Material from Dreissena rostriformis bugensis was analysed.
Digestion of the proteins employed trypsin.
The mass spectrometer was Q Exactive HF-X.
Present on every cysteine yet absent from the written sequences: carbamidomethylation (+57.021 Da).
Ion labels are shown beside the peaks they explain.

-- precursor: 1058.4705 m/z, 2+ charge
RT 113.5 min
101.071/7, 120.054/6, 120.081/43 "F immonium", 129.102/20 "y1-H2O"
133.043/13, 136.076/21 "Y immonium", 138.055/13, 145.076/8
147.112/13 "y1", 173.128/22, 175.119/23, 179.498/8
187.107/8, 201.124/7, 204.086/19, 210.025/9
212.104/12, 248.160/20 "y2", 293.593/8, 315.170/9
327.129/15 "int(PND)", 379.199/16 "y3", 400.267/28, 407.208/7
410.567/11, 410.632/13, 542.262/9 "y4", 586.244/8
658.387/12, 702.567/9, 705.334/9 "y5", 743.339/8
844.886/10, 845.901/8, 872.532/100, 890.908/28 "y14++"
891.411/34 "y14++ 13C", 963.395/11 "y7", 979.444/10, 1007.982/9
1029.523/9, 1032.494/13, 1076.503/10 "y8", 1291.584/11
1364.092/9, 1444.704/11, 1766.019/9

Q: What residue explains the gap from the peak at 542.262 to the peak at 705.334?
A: Gap: 163.072 | Match: tyrosine (Y) | Residue mass: 163.063

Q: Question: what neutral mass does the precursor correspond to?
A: 2114.926 Da, from (m/z − 1.00728) × 2.

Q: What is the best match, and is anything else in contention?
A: MGFPNDYSKLEEYYMTK (confident, 99%)

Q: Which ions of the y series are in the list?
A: y1, y2, y3, y4, y5, y7, y8 and y14.